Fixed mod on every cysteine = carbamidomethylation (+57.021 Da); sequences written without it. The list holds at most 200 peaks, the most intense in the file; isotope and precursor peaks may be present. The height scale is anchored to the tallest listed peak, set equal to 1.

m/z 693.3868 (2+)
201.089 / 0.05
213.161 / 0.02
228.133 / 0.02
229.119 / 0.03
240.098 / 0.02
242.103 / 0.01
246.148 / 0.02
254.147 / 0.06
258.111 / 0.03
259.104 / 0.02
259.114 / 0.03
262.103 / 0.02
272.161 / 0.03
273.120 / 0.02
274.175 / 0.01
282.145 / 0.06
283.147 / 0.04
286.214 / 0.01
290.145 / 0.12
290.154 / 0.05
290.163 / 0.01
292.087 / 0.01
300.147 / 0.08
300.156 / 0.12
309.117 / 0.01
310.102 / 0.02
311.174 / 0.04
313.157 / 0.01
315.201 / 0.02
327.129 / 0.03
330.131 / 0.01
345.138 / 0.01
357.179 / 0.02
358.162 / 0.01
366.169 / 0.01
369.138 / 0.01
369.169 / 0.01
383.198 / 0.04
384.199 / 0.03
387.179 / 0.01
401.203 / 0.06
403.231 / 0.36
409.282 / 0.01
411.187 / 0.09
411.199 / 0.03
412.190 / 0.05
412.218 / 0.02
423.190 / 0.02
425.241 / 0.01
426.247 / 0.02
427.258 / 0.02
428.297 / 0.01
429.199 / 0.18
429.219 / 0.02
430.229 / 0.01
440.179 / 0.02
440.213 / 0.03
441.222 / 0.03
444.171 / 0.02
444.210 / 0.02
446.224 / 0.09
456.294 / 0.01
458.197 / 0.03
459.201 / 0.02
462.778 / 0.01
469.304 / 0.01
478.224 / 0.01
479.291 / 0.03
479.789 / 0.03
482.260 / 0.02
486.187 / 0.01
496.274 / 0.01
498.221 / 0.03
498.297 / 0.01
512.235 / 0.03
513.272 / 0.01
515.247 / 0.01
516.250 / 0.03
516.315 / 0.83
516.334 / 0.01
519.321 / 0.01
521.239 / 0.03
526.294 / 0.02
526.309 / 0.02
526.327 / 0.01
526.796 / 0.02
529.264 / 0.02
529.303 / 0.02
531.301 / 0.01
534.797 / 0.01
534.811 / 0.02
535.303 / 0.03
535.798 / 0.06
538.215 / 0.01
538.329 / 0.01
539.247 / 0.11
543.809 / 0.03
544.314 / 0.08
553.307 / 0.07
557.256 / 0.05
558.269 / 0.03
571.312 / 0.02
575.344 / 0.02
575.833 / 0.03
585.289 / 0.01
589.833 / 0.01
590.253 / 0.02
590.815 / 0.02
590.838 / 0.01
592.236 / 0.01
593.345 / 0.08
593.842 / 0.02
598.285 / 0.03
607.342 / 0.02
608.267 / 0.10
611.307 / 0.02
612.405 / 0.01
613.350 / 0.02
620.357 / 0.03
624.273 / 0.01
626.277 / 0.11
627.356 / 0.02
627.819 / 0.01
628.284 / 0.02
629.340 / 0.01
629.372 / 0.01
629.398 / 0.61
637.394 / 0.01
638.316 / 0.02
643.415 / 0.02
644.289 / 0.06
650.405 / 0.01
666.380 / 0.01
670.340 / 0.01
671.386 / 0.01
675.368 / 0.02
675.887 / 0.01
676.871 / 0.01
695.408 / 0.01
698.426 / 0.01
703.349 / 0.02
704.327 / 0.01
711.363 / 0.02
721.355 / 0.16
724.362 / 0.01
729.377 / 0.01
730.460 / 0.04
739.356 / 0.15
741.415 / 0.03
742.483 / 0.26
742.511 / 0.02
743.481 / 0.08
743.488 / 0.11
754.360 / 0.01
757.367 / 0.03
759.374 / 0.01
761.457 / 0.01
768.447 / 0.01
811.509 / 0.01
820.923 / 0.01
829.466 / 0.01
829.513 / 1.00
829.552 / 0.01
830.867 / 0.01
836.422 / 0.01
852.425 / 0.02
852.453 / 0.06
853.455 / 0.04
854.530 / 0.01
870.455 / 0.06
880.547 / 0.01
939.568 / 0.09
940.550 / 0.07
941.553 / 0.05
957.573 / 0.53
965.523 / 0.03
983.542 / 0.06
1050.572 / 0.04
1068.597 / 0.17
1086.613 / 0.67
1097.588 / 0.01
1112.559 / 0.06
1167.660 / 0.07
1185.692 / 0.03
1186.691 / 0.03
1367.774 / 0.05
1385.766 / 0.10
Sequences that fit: {"EAVEQSLILLDR": "99%"}
Chemical formula: C60H104N16O21
Calculated mass: 1384.7562 Da
Mass error: +2.1 ppm
Explained intensity: 70%
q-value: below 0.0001
Protein match: 2,3,4,5-tetrahydropyridine-2,6-dicarboxylate N-succinyltransferase (dapD, Q576T5)
Location: 33-44
Taxon: Brucella abortus
Order taken from the database: E1-A2, D11-R12
Peak annotations: 290.145: y2; 403.231: y3; 516.315: y4; 629.398: y5; 742.483: y6; 829.513: y7; 957.573: y8; 479.291: y8^2; 1086.613: y9; 543.809: y9^2; 1185.692: y10; 593.345: y10^2; 201.089: b2; 300.156: b3; 429.199: b4; 557.256: b5; 644.289: b6; 757.367: b7; 870.455: b8; 983.542: b9; 273.120: y2-17; 498.297: y4-18; 811.509: y7-18; 939.568: y8-18; 940.550: y8-17; 1068.597: y9-18; 534.811: y9-18^2; 535.303: y9-17^2; 1167.660: y10-18; 620.357: y11-17^2; 282.145: b3-18; 411.187: b4-18; 539.247: b5-18; 626.277: b6-18; 739.356: b7-18; 852.453: b8-18; 965.523: b9-18; 272.161: a3; 401.203: a4; 529.264: a5; 729.377: a7; 1385.766: precursor; 229.119: internal VE; 327.129: internal EQS-18; 345.138: internal EQS; 357.179: internal VEQ; 444.210: internal VEQS; 412.190: b4-18 13C; 479.789: y8^2 13C; 593.842: y10^2 13C; 743.481: y6 13C; 743.488: y6 13C; 853.455: b8-18 13C; 941.553: y8-17 13C; 1186.691: y10 13C

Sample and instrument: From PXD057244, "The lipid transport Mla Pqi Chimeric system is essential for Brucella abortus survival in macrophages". The sample analysed here came from Brucella abortus. Recorded for this sample: material: cell lysate; extract: Strep-tag affinity pull-down of MpcA (MagStrep XT beads). The protein sample was treated with trypsin for digestion. What were the spectra measured on? timsTOF Pro.